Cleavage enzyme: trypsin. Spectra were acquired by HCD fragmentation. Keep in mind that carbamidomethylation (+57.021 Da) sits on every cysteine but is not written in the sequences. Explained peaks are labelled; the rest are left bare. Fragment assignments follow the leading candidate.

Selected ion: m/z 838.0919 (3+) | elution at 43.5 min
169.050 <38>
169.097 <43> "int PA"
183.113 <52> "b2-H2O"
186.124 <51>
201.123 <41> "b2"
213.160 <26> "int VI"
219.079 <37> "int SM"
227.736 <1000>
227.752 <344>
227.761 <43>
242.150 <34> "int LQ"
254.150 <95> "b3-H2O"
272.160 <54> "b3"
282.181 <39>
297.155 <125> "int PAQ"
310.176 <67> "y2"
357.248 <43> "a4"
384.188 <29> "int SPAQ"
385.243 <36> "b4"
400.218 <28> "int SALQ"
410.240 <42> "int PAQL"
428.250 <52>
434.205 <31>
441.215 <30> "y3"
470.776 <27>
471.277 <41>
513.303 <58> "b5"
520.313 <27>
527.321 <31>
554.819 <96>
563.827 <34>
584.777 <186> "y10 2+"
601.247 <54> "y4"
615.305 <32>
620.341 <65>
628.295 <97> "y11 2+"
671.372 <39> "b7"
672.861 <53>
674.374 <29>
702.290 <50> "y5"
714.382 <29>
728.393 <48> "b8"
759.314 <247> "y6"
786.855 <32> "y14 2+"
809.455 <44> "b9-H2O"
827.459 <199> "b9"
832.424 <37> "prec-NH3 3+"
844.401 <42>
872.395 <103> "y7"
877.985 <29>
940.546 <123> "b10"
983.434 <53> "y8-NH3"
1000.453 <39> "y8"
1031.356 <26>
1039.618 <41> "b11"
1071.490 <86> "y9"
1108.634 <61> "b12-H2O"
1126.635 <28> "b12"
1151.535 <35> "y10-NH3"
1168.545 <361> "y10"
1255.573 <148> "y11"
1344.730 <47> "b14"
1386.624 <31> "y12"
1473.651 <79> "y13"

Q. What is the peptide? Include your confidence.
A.
  ISALQSAGVIVSMSPAQLGTCMYK [99%]

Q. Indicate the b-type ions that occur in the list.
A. b2, b3, b4, b5, b7, b8, b9, b10, b11, b12 and b14.

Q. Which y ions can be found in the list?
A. y2, y3, y4, y5, y6, y7, y8, y9, y10, y11, y12, y13 and y14.

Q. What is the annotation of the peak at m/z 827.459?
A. The ion observed at m/z 827.459 is b9. It represents the first 9 residues (ISALQSAGV), charge 1+.

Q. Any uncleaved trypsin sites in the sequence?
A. Zero missed sites.